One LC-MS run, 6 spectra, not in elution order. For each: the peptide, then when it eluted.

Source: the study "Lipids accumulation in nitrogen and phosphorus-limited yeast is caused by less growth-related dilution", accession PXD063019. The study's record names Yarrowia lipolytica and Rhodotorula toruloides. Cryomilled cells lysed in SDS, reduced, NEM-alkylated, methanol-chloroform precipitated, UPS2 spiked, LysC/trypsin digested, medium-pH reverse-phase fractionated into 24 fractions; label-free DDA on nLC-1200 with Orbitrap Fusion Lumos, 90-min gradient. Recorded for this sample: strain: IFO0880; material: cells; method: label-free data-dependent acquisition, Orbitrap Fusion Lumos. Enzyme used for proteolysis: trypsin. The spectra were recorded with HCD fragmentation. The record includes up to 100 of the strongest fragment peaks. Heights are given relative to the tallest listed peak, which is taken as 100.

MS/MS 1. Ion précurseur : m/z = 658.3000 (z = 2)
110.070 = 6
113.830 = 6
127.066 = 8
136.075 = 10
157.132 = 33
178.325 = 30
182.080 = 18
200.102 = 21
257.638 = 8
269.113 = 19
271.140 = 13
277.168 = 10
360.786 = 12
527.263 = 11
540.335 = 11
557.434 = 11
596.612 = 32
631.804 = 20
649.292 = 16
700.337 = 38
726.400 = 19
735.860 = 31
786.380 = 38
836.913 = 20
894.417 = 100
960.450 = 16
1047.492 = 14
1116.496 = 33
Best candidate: AQALRDASM(+15.99)SSY
Assignment confidence: firm
Peak labels: 182.080 is y1; 269.113 is y2; 1116.496 is y10; 200.102 is b2; 271.140 is b3; 540.335 is b5; 726.400 is b7; 960.450 is b9; 1047.492 is b10; 649.292 is precursor-H2O++; 136.075 is imm(Y)
Recorded at 26.6 min

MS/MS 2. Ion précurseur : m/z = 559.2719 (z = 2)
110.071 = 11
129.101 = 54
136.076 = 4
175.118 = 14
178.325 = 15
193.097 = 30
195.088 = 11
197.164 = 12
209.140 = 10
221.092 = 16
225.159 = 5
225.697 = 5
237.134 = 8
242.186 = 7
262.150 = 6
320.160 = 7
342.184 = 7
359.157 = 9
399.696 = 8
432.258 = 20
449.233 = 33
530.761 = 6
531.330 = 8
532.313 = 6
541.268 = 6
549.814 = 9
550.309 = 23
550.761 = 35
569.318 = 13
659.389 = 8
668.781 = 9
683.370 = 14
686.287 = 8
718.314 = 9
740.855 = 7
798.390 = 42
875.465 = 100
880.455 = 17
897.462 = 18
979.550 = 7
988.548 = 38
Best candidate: GYVN(+0.98)NHGLSR
Assignment confidence: firm
Peak labels: 175.118 is y1; 262.150 is y2; 432.258 is y4; 569.318 is y5; 683.370 is y6; 342.184 is y6++; 798.390 is y7; 399.696 is y7++; 897.462 is y8; 449.233 is y8++; 530.761 is y9++; 221.092 is b2; 320.160 is b3; 686.287 is b6; 193.097 is a2; 550.761 is precursor-NH3++; 195.088 is int. HG; 110.071 is imm(H); 136.076 is imm(Y)
Recorded at 22.6 min

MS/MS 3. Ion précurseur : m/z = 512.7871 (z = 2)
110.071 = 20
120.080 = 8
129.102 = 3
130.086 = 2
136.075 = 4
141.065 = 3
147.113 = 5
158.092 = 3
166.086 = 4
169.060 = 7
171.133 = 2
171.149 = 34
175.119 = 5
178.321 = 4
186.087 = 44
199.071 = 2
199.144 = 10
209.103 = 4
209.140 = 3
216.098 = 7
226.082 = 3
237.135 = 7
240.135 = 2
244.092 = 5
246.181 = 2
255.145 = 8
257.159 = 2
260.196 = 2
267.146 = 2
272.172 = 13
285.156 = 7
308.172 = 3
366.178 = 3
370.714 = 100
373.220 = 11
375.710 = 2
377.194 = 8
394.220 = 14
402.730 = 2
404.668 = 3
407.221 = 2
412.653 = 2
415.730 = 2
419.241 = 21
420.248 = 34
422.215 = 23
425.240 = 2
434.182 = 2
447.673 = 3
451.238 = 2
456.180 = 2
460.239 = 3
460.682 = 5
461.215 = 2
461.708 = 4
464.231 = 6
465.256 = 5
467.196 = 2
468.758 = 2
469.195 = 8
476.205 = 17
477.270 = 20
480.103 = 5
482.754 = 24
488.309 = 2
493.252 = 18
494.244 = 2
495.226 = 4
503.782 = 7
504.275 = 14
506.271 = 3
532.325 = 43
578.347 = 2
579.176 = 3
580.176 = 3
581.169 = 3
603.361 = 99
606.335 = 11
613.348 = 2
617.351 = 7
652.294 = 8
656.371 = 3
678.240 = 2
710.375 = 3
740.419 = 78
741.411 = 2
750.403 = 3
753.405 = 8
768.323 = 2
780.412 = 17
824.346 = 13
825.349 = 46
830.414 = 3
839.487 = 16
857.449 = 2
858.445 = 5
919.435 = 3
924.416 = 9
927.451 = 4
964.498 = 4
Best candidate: ANVHALFPR
Assignment confidence: firm
Peak labels: 175.119 is y1; 272.172 is y2; 419.241 is y3; 532.325 is y4; 603.361 is y5; 740.419 is y6; 370.714 is y6++; 839.487 is y7; 420.248 is y7++; 477.270 is y8++; 186.087 is b2; 285.156 is b3; 422.215 is b4; 493.252 is b5; 606.335 is b6; 753.405 is b7; 255.145 is y2-NH3; 468.758 is y8-NH3++; 169.060 is b2-NH3; 267.146 is b3-H2O; 158.092 is a2; 257.159 is a3; 394.220 is a4; 465.256 is a5; 503.782 is precursor-H2O++; 504.275 is precursor-NH3++; 209.103 is int. HA; 209.140 is int. VH-CO; 237.135 is int. VH; 308.172 is int. VHA; 110.071 is imm(H); 120.080 is imm(F)
Recorded at 50.1 min

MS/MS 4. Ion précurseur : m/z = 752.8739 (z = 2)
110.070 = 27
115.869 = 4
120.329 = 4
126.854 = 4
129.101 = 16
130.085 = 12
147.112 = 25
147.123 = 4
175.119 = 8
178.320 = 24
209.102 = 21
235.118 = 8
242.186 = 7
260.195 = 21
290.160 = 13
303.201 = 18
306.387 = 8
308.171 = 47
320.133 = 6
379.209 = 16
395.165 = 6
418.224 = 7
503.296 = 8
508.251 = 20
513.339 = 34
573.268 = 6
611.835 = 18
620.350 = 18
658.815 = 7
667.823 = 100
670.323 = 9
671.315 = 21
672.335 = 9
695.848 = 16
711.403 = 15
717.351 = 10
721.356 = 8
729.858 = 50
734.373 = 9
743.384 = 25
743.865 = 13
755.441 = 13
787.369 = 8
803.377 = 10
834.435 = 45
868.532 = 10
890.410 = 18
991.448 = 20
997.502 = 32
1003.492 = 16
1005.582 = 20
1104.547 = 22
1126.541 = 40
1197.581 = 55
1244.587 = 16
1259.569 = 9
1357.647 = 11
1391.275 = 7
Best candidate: AVHAEYPFTADGVK
Assignment confidence: firm
Peak labels: 147.112 is y1; 303.201 is y3; 834.435 is y8; 997.502 is y9; 1126.541 is y10; 1197.581 is y11; 667.823 is y12++; 717.351 is y13++; 308.171 is b3; 379.209 is b4; 508.251 is b5; 671.315 is b6; 1259.569 is b12; 129.101 is y1-H2O; 130.085 is y1-NH3; 658.815 is y12-H2O++; 290.160 is b3-H2O; 743.865 is precursor-H2O++; 209.102 is int. HA; 110.070 is imm(H)
Recorded at 54.5 min

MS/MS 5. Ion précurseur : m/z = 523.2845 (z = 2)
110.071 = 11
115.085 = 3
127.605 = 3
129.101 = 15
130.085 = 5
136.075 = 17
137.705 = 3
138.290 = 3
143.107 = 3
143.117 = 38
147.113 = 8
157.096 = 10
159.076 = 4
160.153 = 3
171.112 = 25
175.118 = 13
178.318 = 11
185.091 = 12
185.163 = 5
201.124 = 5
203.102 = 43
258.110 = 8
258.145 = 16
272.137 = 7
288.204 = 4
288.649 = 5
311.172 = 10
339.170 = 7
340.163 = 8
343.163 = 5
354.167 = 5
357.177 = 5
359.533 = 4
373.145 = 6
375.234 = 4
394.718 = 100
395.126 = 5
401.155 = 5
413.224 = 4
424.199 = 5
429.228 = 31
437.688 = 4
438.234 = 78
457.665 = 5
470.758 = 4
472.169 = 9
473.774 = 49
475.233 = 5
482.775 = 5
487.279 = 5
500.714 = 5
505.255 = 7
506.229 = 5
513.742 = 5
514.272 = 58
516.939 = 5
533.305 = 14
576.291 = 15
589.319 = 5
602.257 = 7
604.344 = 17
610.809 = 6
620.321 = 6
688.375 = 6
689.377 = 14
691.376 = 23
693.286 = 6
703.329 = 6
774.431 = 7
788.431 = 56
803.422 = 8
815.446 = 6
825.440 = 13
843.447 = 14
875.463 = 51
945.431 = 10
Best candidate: AVSPSASASIR
Assignment confidence: firm
Peak labels: 175.118 is y1; 288.204 is y2; 375.234 is y3; 533.305 is y5; 604.344 is y6; 691.376 is y7; 788.431 is y8; 394.718 is y8++; 875.463 is y9; 438.234 is y9++; 171.112 is b2; 258.145 is b3; 429.228 is y9-H2O++; 143.117 is a2; 157.096 is int. SP-CO; 159.076 is int. SA; 185.091 is int. SP; 201.124 is int. SI; 343.163 is int. SPSA
Recorded at 26.6 min

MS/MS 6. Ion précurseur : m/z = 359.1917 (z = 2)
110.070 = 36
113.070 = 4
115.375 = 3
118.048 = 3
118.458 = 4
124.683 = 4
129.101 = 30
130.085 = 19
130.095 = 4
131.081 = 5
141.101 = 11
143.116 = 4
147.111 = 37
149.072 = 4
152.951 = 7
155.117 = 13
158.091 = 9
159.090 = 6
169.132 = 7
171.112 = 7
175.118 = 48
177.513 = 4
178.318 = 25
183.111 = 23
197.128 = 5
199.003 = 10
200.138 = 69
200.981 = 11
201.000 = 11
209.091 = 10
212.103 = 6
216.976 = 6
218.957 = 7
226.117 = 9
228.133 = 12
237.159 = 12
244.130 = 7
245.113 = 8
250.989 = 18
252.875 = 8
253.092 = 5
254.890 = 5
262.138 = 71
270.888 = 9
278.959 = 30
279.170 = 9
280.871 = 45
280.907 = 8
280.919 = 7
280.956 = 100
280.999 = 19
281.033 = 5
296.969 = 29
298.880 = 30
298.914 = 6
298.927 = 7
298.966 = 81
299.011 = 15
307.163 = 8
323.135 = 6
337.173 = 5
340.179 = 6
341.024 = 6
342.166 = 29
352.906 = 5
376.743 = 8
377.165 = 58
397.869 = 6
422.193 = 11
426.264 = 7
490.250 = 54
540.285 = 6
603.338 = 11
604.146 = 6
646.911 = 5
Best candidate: GGIIDDK
Assignment confidence: firm
Peak labels: 147.111 is y1; 262.138 is y2; 377.165 is y3; 490.250 is y4; 603.338 is y5; 228.133 is b3; 129.101 is y1-H2O; 130.085 is y1-NH3; 244.130 is y2-H2O; 245.113 is y2-NH3; 200.138 is a3
Recorded at 30.7 min